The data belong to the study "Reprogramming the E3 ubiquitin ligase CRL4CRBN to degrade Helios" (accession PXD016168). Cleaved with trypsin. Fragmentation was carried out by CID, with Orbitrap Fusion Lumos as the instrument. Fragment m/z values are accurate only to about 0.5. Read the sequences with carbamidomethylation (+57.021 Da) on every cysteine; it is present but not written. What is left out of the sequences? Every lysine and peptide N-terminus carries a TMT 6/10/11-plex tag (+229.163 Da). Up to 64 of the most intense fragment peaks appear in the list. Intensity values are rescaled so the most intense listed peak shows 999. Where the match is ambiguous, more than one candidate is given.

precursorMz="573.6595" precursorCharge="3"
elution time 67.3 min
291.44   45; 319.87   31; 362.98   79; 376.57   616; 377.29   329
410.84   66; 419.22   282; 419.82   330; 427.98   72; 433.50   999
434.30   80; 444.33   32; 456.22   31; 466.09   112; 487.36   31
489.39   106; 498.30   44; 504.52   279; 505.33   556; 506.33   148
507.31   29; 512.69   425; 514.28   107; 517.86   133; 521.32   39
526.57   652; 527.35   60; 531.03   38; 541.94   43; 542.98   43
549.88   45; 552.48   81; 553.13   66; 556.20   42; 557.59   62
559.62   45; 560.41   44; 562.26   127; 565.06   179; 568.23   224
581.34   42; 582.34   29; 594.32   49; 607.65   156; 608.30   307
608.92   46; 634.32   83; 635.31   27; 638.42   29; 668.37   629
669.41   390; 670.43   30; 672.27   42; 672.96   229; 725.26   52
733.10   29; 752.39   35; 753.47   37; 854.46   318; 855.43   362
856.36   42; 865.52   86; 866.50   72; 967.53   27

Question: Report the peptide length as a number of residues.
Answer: 10 residues in total.

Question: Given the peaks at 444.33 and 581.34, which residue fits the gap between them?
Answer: Observed 137.01, residue mass 137.06, matched to histidine (H).

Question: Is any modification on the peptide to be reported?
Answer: No, nothing to report.

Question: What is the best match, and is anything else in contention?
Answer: TLHGNIWYEK
Confidence: very strong, 99%
Lower-ranked matches: none

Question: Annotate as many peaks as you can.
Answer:
376.57 → b(5)^2
433.50 → b(6)^2
444.33 → b(2)
487.36 → y(2)-18
505.33 → y(2)
506.33 → y(2) M+1
526.57 → b(7)^2
581.34 → b(3)
608.30 → b(8)^2
668.37 → y(3)
752.39 → b(5)
854.46 → y(4)
865.52 → b(6)
967.53 → y(5)

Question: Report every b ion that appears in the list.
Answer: b2, b3, b5, b6, b7 and b8.

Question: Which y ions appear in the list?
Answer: y2, y3, y4 and y5.